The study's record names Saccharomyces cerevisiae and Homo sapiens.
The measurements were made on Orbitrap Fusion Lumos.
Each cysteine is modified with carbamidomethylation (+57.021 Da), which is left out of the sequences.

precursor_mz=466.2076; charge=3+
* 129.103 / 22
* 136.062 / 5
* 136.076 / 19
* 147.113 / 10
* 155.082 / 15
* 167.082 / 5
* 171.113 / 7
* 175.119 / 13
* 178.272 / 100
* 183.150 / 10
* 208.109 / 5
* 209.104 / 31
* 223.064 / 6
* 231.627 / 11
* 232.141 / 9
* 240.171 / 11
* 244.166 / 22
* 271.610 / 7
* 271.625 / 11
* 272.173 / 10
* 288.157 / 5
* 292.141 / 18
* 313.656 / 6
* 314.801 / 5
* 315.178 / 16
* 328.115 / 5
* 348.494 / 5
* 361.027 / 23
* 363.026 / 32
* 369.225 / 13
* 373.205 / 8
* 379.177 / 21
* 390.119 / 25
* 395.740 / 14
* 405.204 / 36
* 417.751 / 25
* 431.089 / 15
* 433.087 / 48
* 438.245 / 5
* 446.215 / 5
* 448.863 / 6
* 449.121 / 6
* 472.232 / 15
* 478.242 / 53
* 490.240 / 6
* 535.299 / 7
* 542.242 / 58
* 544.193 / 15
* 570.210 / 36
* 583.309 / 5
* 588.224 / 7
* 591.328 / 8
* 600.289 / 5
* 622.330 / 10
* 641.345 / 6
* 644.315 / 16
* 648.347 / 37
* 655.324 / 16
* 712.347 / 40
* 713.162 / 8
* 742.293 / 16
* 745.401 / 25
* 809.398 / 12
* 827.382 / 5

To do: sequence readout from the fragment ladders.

Precursor m/z 466.2076 at 3+ works out to 1395.601 Da neutral mass.

For the y series, read from the C-terminus and start from water plus a proton (19.018):
y1 175.119: +156.101 = R
y2 232.141: +57.022 = G
y3 379.177: +147.036 = M(+15.99)
y4 542.242: +163.065 = Y
y5 655.324: +113.082 = L/I
y6 712.347: +57.023 = G
y7 809.398: +97.051 = P
Last y ion to whole peptide (MH+): 587.21 = a gap, left open

Starting from a proton (1.007), the b series reads from the N-terminus:
b2 209.104: +208.097 = maybe A + H; order not shown
b3 390.119: +181.015 = T(+79.97)
b5 588.224: +198.105 = maybe P + T; order not shown
b7 742.293: +154.069 = maybe G + P; order not shown

So far the sequence reads [gap 208.097]T[+79.9663][gap 198.105]PGLYM[+15.9949]GR, with masses in place of the unread parts. L is written for L/I.

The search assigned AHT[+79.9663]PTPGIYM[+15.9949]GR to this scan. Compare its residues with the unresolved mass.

The gap of 208.097 is AH, calculated 208.096.
The gap of 198.105 is PT, calculated 198.100.
Calculated mass 1395.601 Da; observed 1395.601 Da.

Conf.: 98%
Interpreted peaks: {"136.076": "imm(Y)", "175.119": "y1", "209.104": "b2", "232.141": "y2", "271.625": "y4^2+", "292.141": "b3-H3PO4", "315.178": "y3-CH4SO", "373.205": "y7-CH4SO^2+", "379.177": "y3", "390.119": "b3", "405.204": "y7^2+", "478.242": "y4-CH4SO", "490.240": "b5-H3PO4", "542.242": "y4", "570.210": "b5-H2O", "588.224": "b5", "591.328": "y5-CH4SO", "644.315": "b7-H3PO4", "648.347": "y6-CH4SO", "655.324": "y5", "712.347": "y6", "742.293": "b7", "745.401": "y7-CH4SO", "809.398": "y7"}